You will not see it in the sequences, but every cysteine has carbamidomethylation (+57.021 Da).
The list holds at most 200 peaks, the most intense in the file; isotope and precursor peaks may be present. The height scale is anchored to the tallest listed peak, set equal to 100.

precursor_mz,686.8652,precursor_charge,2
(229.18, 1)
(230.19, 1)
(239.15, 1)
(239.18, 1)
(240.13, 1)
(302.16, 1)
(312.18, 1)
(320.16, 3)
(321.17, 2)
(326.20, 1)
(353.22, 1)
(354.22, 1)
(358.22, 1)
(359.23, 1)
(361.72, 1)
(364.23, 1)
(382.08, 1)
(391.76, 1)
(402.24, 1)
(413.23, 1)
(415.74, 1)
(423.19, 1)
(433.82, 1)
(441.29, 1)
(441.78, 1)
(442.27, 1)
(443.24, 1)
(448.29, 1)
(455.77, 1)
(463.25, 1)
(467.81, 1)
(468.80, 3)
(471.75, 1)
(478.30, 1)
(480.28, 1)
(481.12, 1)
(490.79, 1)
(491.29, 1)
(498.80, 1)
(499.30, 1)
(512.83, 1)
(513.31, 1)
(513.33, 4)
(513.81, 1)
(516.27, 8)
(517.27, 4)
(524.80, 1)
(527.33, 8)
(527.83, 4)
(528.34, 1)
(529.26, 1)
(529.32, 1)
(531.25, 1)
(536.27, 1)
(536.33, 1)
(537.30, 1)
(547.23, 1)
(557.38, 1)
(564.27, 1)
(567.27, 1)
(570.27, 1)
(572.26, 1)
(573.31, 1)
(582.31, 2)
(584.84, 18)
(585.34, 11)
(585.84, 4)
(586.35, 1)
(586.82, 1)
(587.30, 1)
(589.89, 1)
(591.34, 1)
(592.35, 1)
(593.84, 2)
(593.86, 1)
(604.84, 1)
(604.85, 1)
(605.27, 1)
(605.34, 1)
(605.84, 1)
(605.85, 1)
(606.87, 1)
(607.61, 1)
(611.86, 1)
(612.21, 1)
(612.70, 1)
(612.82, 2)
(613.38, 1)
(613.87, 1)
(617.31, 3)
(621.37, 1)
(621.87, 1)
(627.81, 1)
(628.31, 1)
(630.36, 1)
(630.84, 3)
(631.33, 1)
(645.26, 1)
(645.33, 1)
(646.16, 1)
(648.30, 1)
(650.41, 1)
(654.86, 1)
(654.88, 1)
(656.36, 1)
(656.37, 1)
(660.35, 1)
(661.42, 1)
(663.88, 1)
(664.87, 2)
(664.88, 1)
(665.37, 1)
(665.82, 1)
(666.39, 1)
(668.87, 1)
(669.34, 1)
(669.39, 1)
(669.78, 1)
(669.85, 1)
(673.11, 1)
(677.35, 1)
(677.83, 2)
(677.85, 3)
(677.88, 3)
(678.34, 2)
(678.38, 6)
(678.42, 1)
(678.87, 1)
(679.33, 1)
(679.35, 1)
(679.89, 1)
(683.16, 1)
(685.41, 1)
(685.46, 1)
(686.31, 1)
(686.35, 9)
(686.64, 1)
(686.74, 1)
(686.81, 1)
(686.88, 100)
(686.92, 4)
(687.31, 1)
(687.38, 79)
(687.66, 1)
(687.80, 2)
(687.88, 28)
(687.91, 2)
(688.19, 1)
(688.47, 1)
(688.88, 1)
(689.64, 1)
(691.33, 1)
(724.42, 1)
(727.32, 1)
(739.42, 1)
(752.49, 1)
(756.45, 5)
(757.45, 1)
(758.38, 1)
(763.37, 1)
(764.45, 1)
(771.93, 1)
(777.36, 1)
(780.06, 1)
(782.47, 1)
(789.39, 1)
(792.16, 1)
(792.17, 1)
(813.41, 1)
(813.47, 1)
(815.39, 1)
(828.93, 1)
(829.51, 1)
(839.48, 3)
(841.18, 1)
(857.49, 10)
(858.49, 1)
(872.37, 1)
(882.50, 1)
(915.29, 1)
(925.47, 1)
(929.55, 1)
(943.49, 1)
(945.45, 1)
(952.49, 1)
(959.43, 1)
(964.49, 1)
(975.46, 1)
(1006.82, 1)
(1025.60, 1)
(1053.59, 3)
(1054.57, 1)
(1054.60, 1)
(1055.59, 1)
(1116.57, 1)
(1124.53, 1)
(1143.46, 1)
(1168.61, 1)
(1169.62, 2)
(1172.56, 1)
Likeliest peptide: TAEKRVATPVDW - very strong
Chemical formula: C61H97N17O19
Precursor error: +0.9 ppm
Cleavages seen: 5 of 11
From protein: Peroxiredoxin-6 (PRDX6, P30041)
Location: 170-181
Marked peaks: b11(2+) = 584.84; b8 = 857.49; b10(2+) or y9-H2O(2+) = 527.33; y4 = 516.27; b7 = 756.45; b8-H2O = 839.48; y2 = 320.16; b10 = 1053.59; y5 = 617.31; parent-H2O(2+) = 677.85; b4-NH3 = 413.23; b7+i = 757.45; b10+i = 1054.57; b11 = 1168.61; b8+i = 858.49; b7-NH3 = 739.42; y8 = 943.49

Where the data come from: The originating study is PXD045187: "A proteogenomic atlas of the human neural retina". This one is from Homo sapiens. Experimental condition: material: neural retina; clinical group: healthy (no visual impairment). For digestion, chymotrypsin was used. The measurements were made on timsTOF Pro 2. The fragment scans are low resolution (about ±0.5 m/z).